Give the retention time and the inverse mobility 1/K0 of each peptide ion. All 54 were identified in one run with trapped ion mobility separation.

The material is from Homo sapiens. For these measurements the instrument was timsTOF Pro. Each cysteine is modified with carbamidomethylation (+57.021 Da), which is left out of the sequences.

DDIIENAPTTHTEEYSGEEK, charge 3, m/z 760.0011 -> 1/K0 0.933, RT 42.1 min
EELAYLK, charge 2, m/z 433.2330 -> 1/K0 0.815, RT 39.0 min
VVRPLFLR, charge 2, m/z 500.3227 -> 1/K0 0.899, RT 44.1 min
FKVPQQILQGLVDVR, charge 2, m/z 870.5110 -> 1/K0 1.150, RT 80.9 min
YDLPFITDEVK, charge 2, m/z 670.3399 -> 1/K0 0.971, RT 77.3 min
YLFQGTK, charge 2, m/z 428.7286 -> 1/K0 0.780, RT 34.1 min
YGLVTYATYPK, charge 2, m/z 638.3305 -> 1/K0 0.960, RT 53.0 min
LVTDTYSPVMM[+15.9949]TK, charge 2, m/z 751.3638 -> 1/K0 1.009, RT 48.5 min
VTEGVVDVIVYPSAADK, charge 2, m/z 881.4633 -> 1/K0 1.089, RT 67.8 min
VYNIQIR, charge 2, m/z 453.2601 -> 1/K0 0.827, RT 40.3 min
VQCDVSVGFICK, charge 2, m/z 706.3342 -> 1/K0 0.992, RT 52.6 min
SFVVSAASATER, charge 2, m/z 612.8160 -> 1/K0 0.915, RT 40.4 min
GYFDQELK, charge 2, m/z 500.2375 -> 1/K0 0.853, RT 45.8 min
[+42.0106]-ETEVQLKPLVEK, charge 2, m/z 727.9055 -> 1/K0 1.062, RT 57.6 min
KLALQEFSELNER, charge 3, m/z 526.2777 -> 1/K0 0.800, RT 54.8 min
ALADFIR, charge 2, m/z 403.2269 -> 1/K0 0.776, RT 53.4 min
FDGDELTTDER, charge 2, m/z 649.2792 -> 1/K0 0.915, RT 38.2 min
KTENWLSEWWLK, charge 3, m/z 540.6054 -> 1/K0 0.796, RT 80.8 min
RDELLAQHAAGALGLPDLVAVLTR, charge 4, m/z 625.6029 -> 1/K0 0.887, RT 96.8 min
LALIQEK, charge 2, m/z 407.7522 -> 1/K0 0.785, RT 36.6 min
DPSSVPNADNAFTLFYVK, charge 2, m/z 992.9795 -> 1/K0 1.147, RT 89.2 min
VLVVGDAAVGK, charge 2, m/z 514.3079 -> 1/K0 0.857, RT 42.8 min
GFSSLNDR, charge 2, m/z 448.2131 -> 1/K0 0.798, RT 25.9 min
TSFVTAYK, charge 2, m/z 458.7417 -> 1/K0 0.809, RT 34.4 min
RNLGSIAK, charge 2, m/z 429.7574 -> 1/K0 0.789, RT 11.4 min
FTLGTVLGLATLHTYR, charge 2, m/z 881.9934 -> 1/K0 1.209, RT 87.9 min
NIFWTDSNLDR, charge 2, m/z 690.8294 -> 1/K0 0.983, RT 63.0 min
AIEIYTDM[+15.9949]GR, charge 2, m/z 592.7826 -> 1/K0 0.908, RT 39.1 min
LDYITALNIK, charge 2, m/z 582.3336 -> 1/K0 0.922, RT 68.6 min
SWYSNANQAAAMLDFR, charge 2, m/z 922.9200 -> 1/K0 1.110, RT 79.8 min
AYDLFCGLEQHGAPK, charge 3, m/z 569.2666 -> 1/K0 0.838, RT 59.2 min
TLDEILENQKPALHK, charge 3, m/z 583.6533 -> 1/K0 0.845, RT 46.5 min
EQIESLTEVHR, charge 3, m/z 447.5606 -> 1/K0 0.776, RT 36.0 min
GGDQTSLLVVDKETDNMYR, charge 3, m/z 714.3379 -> 1/K0 0.913, RT 55.5 min
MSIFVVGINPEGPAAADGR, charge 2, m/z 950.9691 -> 1/K0 1.124, RT 80.5 min
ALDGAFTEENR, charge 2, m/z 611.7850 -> 1/K0 0.910, RT 37.4 min
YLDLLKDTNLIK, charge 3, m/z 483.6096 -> 1/K0 0.827, RT 72.3 min
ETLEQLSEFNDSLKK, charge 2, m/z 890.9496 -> 1/K0 1.105, RT 56.9 min
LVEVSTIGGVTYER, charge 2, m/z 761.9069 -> 1/K0 1.058, RT 56.7 min
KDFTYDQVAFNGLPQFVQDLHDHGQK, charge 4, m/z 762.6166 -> 1/K0 0.980, RT 76.5 min
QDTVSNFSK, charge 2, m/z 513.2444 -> 1/K0 0.838, RT 22.9 min
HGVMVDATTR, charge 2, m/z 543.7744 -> 1/K0 0.860, RT 20.9 min
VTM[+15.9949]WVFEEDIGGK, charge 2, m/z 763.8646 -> 1/K0 1.002, RT 67.3 min
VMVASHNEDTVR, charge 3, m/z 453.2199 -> 1/K0 0.772, RT 21.4 min
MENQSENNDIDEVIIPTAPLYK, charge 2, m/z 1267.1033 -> 1/K0 1.309, RT 78.9 min
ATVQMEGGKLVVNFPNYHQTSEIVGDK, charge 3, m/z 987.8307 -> 1/K0 1.092, RT 66.3 min
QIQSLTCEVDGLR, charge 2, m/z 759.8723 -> 1/K0 1.005, RT 56.1 min
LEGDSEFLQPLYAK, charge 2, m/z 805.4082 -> 1/K0 1.052, RT 69.4 min
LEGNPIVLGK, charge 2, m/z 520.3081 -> 1/K0 0.855, RT 45.4 min
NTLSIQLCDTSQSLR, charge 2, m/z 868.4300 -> 1/K0 1.074, RT 59.3 min
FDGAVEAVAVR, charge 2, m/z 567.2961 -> 1/K0 0.857, RT 45.8 min
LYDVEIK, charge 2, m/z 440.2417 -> 1/K0 0.823, RT 43.2 min
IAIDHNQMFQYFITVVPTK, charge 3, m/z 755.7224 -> 1/K0 0.904, RT 89.1 min
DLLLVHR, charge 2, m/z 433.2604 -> 1/K0 0.803, RT 41.5 min